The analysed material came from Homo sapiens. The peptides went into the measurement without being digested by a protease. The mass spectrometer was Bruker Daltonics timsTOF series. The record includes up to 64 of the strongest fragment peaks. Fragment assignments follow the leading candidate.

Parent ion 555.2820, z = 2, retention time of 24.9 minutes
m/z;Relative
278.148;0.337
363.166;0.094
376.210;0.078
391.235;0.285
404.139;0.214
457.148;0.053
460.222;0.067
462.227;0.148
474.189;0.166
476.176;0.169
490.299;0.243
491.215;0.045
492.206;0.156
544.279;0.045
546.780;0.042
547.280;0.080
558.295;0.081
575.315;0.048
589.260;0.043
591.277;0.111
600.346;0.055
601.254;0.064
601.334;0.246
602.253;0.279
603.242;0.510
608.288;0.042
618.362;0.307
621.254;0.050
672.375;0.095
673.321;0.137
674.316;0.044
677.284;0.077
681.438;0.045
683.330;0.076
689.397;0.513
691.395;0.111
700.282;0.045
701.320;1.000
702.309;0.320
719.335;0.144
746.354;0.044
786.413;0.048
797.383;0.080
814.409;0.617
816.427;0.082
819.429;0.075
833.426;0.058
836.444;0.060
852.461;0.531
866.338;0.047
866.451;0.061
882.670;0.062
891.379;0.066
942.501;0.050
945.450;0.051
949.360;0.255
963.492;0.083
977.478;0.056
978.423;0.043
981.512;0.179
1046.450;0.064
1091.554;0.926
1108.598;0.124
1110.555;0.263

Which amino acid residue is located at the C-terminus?
Methionine, symbol M.

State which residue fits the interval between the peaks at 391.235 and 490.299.
That is a gap of 99.064, so it matches valine (V) (residue mass 99.068).

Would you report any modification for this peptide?
None.

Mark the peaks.
278.148 = y2, 363.166 = internal YAQ, 391.235 = y3, 404.139 = b3-NH3, 462.227 = internal YAQV, 474.189 = b4-H2O, 490.299 = y4, 492.206 = b4, 601.334 = y5-NH3, 602.253 = b5-H2O, 603.242 = b5-NH3, 618.362 = y5, 672.375 = y6-NH3, 689.397 = y6, 701.320 = b6-H2O, 702.309 = b6-NH3, 719.335 = b6, 814.409 = b7-H2O, 852.461 = y7, 942.501 = b8-H2O, 963.492 = y8-H2O, 981.512 = y8

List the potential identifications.
QEYAQVIKM 99%

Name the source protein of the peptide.
Eukaryotic translation initiation factor 1A, Y-chromosomal (EIF1AY, O14602), residues 33 to 41; it is shared, with other genes numbering 1.